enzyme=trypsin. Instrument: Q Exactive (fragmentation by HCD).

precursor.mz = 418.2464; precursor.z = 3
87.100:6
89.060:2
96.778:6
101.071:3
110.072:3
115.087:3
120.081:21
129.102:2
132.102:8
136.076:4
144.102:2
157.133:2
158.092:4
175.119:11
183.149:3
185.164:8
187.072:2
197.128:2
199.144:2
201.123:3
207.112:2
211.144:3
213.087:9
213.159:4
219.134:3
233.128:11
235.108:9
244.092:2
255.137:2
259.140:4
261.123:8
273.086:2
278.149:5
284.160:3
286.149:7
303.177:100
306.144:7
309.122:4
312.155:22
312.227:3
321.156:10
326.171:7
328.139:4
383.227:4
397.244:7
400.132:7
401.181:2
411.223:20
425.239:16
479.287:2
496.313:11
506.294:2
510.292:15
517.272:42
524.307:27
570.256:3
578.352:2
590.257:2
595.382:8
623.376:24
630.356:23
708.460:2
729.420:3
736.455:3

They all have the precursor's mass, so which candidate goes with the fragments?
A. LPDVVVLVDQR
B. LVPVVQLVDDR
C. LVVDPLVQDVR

The answer is A, LPDVVVLVDQR.

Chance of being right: 99%
Ions assigned:
y2 303.177
y4 517.272
b5 524.307
b6 623.376
y5 630.356
PDV internal 312.155
PDVV internal 411.223
b4 425.239
PDVVV internal 510.292
y1 175.119
a5 496.313
PD internal 213.087
a6 595.382
VL-CO internal 185.164
b3 326.171
a4 397.244
y2-NH3 286.149
y4²⁺ 259.140
VL internal 213.159
y1-NH3 158.092
b2 211.144
y6 729.420
a2 183.149
b7 736.455
Q immonium 101.071
VVL internal 312.227
VV internal 199.144
a7 708.460
b5-H2O 506.294
y3-NH3 401.181
DQ internal 244.092